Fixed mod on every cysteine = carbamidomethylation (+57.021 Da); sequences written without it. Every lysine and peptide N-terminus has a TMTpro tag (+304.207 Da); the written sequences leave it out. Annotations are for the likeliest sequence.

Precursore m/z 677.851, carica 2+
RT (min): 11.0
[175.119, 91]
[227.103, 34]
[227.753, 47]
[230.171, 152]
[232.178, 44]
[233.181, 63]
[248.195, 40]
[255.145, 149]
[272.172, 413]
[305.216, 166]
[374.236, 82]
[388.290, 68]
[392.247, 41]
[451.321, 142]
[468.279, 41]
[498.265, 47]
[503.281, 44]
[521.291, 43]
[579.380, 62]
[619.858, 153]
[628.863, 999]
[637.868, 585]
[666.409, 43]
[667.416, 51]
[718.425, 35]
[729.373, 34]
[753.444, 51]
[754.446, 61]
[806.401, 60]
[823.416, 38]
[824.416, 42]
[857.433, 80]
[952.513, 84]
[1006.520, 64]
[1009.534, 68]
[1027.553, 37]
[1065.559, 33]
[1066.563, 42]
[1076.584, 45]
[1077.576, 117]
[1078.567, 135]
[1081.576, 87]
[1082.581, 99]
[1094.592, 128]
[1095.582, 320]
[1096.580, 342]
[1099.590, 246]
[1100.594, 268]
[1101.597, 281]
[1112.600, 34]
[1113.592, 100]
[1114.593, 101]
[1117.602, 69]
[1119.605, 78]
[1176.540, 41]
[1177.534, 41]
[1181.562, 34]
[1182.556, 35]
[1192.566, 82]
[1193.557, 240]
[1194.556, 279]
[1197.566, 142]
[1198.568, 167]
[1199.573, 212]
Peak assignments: 175.119 y1; 272.172 y2; 498.265 y4; 468.279 b1; 729.373 b4; 857.433 b5; 255.145 y2-NH3; 305.216 tag ion
Plausible peptides:
1. YSSSQPEPR (prob. 90%)
Calculated mass: 1353.6849 Da
Protein's organism: Homo sapiens
Precursor neutral mass: 1353.687 Da

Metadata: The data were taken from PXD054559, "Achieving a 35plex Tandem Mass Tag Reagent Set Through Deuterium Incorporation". The biological source of the sample is Homo sapiens. Sample details: material: cells. Proteolysis: trypsin. How were the ions fragmented? By HCD.